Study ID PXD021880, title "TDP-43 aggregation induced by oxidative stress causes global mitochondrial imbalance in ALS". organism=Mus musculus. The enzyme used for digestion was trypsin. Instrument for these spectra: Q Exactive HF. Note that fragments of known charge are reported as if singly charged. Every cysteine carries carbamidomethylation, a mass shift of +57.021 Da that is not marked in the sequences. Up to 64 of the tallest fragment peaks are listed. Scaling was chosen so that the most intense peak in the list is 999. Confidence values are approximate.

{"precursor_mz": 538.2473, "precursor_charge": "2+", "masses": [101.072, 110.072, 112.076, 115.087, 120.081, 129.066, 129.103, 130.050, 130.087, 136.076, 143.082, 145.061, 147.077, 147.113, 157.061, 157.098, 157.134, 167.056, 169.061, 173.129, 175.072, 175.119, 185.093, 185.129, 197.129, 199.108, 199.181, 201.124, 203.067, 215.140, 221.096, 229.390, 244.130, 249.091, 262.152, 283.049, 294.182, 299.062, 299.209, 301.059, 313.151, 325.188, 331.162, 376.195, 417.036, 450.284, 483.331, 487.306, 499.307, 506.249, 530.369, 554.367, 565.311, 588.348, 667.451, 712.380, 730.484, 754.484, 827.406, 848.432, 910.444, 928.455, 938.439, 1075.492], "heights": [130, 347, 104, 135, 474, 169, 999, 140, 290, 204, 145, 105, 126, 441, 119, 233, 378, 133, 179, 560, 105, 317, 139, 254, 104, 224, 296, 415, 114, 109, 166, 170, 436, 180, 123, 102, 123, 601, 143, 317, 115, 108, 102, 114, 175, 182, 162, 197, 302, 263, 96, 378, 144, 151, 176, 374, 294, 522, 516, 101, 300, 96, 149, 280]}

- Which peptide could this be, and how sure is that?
  M(+15.99)TDFDRFK [99%]

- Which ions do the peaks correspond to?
  120.081 is imm(F), 129.103 is y1-H2O, 130.087 is y1-NH3, 147.113 is y1, 185.093 is b2-CH4SO, 221.096 is a2, 249.091 is b2, 294.182 is y2, 450.284 is y3, 506.249 is precursor-CH4SO++, 565.311 is y4, 712.380 is y5, 827.406 is y6, 910.444 is y7-H2O, 928.455 is y7, 1075.492 is precursor

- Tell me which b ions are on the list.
  b2.

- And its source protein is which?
  Large ribosomal subunit protein eL14 (Rpl14, Q9CR57), residues 104 to 111 (shared; other genes: 1).

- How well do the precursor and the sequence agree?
  Theoretical m/z 538.2475; mass error -0.4 ppm.

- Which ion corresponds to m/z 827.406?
  mz=827.406; ion=y6; description=the last 6 residues (DFDRFK), charge 1+